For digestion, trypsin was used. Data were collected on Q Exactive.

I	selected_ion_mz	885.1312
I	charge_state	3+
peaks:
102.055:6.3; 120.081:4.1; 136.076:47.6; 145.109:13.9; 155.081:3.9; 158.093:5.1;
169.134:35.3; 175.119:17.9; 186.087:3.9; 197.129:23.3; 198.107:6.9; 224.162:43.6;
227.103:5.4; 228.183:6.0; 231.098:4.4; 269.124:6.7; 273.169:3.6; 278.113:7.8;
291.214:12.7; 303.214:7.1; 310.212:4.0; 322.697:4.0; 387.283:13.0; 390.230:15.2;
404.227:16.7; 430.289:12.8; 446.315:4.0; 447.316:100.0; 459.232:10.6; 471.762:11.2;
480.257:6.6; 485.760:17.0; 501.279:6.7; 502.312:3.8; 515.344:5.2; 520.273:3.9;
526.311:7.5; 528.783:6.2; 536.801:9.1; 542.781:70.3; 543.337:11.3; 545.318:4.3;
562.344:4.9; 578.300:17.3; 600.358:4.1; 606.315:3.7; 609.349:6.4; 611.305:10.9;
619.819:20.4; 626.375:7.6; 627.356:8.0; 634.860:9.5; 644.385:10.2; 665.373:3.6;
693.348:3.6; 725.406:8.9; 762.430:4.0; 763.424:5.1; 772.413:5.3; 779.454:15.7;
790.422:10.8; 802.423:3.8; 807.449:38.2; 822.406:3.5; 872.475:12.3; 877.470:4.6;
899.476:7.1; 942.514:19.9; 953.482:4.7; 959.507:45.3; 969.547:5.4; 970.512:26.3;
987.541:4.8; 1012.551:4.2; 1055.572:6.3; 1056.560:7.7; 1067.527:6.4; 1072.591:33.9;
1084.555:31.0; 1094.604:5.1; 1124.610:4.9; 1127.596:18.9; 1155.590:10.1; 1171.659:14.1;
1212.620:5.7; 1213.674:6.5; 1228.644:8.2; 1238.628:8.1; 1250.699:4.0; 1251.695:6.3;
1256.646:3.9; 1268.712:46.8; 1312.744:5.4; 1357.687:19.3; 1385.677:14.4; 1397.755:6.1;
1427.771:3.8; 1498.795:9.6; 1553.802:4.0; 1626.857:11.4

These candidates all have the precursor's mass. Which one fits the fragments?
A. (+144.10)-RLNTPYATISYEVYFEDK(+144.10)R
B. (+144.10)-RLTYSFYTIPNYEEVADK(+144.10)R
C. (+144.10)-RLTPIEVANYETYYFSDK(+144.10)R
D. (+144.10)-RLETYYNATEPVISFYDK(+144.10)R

The peptide is (+144.10)-RLETYYNATEPVISFYDK(+144.10)R (D). How many b and y ions match? 5 for A, 5 for B, 7 for C and 29 for D.

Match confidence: firm, 99%
Peaks accounted for: {"102.055": "immonium E", "120.081": "immonium F", "136.076": "immonium Y", "145.109": "cleaved tag", "158.093": "y1-NH3", "169.134": "PV-CO internal", "175.119": "y1", "186.087": "NA internal", "197.129": "PV internal", "224.162": "y2^2", "227.103": "EP internal", "231.098": "ET internal", "278.113": "YN internal", "310.212": "PVI internal", "322.697": "b4^2", "404.227": "b5^2", "430.289": "y2-NH3", "447.316": "y2", "480.257": "y6^2", "485.760": "b6^2", "515.344": "a3", "526.311": "b3-NH3", "536.801": "y7^2", "542.781": "b7^2", "543.337": "b3", "545.318": "y3-NH3", "562.344": "y3", "578.300": "b8^2", "619.819": "b9-H2O^2", "626.375": "b4-H2O", "627.356": "b4-NH3", "634.860": "y9^2", "644.385": "b4", "693.348": "b10^2", "725.406": "y4", "779.454": "a5", "790.422": "b5-NH3", "807.449": "b5", "872.475": "y5", "942.514": "a6", "953.482": "b6-NH3", "959.507": "y6", "970.512": "b6", "1055.572": "y7-NH3", "1056.560": "a7", "1067.527": "b7-NH3", "1072.591": "y7", "1084.555": "b7", "1127.596": "a8", "1155.590": "b8", "1171.659": "y8", "1228.644": "a9", "1238.628": "b9-H2O", "1250.699": "y9-H2O", "1251.695": "y9-NH3", "1256.646": "b9", "1268.712": "y9", "1357.687": "a10", "1385.677": "b10", "1397.755": "y10", "1498.795": "y11"}